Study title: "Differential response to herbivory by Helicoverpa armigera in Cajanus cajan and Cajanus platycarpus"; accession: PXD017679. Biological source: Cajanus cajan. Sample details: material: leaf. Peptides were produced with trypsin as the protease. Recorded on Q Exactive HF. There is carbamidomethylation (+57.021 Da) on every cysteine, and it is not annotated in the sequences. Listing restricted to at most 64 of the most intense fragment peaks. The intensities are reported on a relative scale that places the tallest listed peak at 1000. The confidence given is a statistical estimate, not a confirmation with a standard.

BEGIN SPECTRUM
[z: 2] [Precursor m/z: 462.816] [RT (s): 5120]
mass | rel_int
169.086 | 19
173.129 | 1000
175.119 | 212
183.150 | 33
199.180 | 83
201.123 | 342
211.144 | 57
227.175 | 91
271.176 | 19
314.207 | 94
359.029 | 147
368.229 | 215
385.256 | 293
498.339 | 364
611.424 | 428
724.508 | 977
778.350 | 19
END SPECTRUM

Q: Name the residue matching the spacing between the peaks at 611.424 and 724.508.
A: Observed difference: 113.084. Matching residue: leucine or isoleucine (L/I). Residue mass: 113.084.

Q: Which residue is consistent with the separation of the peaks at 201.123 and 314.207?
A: Here the gap is 113.084, a match for leucine or isoleucine (L/I) with its residue mass of 113.084.

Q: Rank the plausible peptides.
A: TVLLIPLR (prob. 99%)

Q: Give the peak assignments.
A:
  175.119 y1
  385.256 y3
  498.339 y4
  611.424 y5
  724.508 y6
  201.123 b2
  314.207 b3
  271.176 y2-NH3
  368.229 y3-NH3
  173.129 a2
  183.150 int. IP-CO
  199.180 int. LL-CO
  211.144 int. IP
  227.175 int. LL

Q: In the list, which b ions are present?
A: b2 and b3.